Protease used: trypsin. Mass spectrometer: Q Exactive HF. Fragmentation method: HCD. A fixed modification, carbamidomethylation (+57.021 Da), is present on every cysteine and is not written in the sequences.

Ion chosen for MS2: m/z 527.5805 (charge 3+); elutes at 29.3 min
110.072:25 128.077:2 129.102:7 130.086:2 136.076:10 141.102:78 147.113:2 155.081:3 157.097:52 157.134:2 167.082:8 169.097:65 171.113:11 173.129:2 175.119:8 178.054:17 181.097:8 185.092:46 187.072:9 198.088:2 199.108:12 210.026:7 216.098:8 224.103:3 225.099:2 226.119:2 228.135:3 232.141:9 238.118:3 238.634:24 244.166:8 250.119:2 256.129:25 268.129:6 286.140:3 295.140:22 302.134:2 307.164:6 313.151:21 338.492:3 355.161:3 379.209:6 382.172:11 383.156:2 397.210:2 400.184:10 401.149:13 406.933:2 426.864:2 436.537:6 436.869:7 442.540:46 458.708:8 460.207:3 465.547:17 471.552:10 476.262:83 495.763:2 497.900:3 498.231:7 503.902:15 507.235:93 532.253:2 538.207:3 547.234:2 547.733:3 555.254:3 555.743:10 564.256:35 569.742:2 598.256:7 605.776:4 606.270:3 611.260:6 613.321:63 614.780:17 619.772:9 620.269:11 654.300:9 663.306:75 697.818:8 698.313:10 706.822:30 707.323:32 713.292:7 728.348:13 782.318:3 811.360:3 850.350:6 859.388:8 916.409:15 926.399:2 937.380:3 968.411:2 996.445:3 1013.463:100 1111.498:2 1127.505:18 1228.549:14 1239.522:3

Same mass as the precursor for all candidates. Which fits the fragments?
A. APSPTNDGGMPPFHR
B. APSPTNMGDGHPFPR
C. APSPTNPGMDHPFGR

C, namely APSPTNPGMDHPFGR. Matched b and y fragment ions: 11 for A, 11 for B and 22 for C.

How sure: near certain
Peak identities: y1 = 175.119 | y2 = 232.141 | y3 = 379.209 | y4 = 476.262 | y4++ = 238.634 | y5 = 613.321 | y5++ = 307.164 | y6 = 728.348 | y7 = 859.388 | y8 = 916.409 | y8++ = 458.708 | y9 = 1013.463 | y9++ = 507.235 | y10 = 1127.505 | y10++ = 564.256 | y11 = 1228.549 | y11++ = 614.780 | y12++ = 663.306 | y12+++ = 442.540 | y13++ = 706.822 | y13+++ = 471.552 | y14+++ = 503.902 | b2 = 169.097 | b3 = 256.129 | b10 = 968.411 | y9-H2O++ = 498.231 | y10-H2O++ = 555.254 | y10-NH3++ = 555.743 | y11-H2O++ = 605.776 | y11-NH3++ = 606.270 | y12-H2O++ = 654.300 | y13-H2O++ = 697.818 | y13-NH3++ = 698.313 | b3-H2O = 238.118 | a2 = 141.102 | a3 = 228.135 | int PG = 155.081 | int PS-CO = 157.097 | int PS-H2O = 167.082 | int PT-CO = 171.113 | int PT-H2O = 181.097 | int PS = 185.092 | int TN-H2O = 198.088 | int PT = 199.108 | int TN = 216.098 | int SPT-H2O = 268.129 | int SPT = 286.140 | int PTN-H2O = 295.140 | int PTN = 313.151 | int SPTN = 400.184 | int PGMD = 401.149 | int PGMDH = 538.207 | imm. H = 110.072 | y13++ isotope = 707.323